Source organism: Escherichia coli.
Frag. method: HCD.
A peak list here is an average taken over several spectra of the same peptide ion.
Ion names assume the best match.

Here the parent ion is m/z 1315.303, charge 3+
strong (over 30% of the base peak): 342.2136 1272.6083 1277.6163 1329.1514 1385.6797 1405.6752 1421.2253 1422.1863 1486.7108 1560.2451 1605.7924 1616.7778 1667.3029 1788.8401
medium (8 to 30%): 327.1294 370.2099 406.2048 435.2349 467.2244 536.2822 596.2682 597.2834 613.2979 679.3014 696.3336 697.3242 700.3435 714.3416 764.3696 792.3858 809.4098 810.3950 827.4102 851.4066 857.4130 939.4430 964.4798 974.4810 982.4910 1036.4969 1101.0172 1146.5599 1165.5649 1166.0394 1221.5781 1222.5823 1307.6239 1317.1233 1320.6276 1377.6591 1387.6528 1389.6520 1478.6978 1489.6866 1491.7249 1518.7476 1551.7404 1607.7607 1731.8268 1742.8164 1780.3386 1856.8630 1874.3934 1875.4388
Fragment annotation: 435.23 y3 +PYR, 536.28 y4 +T, 982.49 y8, 1489.69 y12, 809.41 y13(2+) +Q, 700.34 b6, 1478.70 b14, 964.48 y8-H2O
Candidates:
- VC(cam)PIETPEGPN(deam)IGLIN(deam)SLSVYAQTNEYGFLETPYR 0.25
- VC(cam)PIETPEGPNIGLIN(deam)SLSVYAQTN(deam)EYGFLETPYR 0.20
- VC(cam)PIETPEGPN(deam)IGLINSLSVYAQTN(deam)EYGFLETPYR 0.15
- another sequence or form 0.40
The peaks do not settle the modification site.